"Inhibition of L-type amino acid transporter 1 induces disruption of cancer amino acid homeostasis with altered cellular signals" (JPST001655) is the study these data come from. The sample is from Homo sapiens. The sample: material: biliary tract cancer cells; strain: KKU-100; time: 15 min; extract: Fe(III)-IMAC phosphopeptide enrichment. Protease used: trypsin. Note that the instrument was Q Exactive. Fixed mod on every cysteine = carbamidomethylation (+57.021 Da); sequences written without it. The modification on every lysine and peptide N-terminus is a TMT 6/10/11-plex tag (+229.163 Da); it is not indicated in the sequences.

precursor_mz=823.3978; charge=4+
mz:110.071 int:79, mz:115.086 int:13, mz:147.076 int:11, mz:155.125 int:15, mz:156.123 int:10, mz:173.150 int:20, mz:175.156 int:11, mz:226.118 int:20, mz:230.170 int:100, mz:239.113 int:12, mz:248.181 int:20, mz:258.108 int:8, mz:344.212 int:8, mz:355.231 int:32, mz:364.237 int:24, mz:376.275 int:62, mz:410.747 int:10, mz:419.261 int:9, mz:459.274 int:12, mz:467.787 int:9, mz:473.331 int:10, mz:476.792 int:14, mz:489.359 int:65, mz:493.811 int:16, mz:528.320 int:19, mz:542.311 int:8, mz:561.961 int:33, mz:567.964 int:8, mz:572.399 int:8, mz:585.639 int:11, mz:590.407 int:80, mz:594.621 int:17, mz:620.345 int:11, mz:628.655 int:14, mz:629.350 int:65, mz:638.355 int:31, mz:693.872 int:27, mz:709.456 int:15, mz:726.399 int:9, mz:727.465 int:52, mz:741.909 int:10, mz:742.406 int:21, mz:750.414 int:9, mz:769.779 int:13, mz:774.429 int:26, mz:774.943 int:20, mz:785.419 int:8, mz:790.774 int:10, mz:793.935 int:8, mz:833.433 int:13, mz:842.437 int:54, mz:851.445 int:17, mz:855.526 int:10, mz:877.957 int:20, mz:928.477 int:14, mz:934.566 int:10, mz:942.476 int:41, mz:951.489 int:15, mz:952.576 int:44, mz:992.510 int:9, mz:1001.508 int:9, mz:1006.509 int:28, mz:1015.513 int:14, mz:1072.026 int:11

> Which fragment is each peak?
y1+ +K = 376.28; y2+ +L = 489.36; y3+ +T = 590.41; y4+ +H = 727.47; y4++ = 364.24; y5+ +Q = 855.53; y6+ +P = 952.58; y6++ = 476.79; y7++ +M = 542.31; b4++ = 493.81; y3-H2O+ = 572.40; y4-H2O+ = 709.46; y4-H2O++ = 355.23; y5-H2O++ = 419.26; y6-H2O+ = 934.57; y6-H2O++ = 467.79; b5-H3PO4++ = 528.32; b7-H3PO4++ = 629.35; b8-H3PO4++ = 693.87; b9-H3PO4++ = 750.41; internal PQ = 226.12; internal HT = 239.11; internal EQ = 258.11; immonium H = 110.07; whole tag = 230.17

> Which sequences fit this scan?
- RKNES(ph)SDEIS(ph)DAEQMPQHTLK	probable
- RKNESS(ph)DEIS(ph)DAEQMPQHTLK	outside chance